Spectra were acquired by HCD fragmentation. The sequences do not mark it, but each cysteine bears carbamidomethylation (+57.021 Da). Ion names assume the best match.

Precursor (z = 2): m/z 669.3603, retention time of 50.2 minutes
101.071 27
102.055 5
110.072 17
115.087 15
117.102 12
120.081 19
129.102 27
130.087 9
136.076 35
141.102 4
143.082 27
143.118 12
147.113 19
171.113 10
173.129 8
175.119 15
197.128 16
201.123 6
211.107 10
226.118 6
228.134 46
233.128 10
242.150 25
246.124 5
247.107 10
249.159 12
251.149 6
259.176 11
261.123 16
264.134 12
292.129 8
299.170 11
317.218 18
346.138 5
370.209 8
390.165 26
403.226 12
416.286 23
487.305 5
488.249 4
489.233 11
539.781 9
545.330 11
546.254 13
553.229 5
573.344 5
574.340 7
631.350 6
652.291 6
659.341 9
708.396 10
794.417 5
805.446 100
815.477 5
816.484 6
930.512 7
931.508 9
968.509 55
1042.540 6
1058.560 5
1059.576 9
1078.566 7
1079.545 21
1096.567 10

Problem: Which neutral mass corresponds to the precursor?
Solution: The expression (m/z − 1.00728) × 2 evaluates to 1336.706 Da.

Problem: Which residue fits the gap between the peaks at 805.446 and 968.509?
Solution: They sit 163.063 apart, and that matches tyrosine (Y) (residue mass 163.063).

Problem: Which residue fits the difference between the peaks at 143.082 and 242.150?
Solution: Here the gap is 99.068, a match for valine (V) with its residue mass of 99.068.

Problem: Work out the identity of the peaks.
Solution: 147.113 is y1, 317.218 is y3, 416.286 is y4, 545.330 is y5, 708.396 is y6, 805.446 is y7, 403.226 is y7++, 968.509 is y8, 1096.567 is y9, 143.082 is b2, 242.150 is b3, 370.209 is b4, 129.102 is y1-H2O, 130.087 is y1-NH3, 1078.566 is y9-H2O, 1079.545 is y9-NH3, 539.781 is y9-H2O++, 115.087 is a2, 143.118 is internal-AV-CO, 171.113 is internal-AV, 228.134 is internal-VQ, 233.128 is internal-YP-CO, 261.123 is internal-YP, 264.134 is internal-QY-CO, 292.129 is internal-QY, 299.170 is internal-AVQ, 390.165 is internal-PYE, 488.249 is internal-VQYP, 489.233 is internal-PYEV, 546.254 is internal-PYEVG, 553.229 is internal-YPYE, 659.341 is internal-PYEVGI, 101.071 is immonium Q, 102.055 is immonium E, 136.076 is immonium Y

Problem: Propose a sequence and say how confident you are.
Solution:
* AAVQYPYEVGIK (confident, 99%)